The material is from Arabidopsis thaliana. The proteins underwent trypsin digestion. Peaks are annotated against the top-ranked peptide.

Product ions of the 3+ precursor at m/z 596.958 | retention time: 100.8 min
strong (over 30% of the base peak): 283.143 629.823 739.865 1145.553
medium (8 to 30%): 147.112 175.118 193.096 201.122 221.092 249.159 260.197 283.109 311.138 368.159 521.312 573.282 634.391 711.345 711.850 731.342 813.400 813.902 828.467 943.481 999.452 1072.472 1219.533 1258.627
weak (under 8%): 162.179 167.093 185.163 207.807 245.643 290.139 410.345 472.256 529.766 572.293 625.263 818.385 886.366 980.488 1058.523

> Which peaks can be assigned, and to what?
147.112 = y1; 260.197 = y2; 521.312 = y4; 634.391 = y5; 828.467 = y6; 472.256 = y7²⁺; 1058.523 = y8; 529.766 = y8²⁺; 1145.553 = y9; 573.282 = y9²⁺; 1258.627 = y10; 629.823 = y10²⁺; 739.865 = y12²⁺; 813.400 = y13²⁺; 311.138 = b2; 368.159 = b3; 731.342 = b6; 283.143 = a2; 193.096 = internal-GY-CO; 201.122 = internal-IS; 221.092 = internal-GY; 813.902 = y13²⁺ 13C

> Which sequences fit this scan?
YFGYISDDH(cam)INFLK (90%)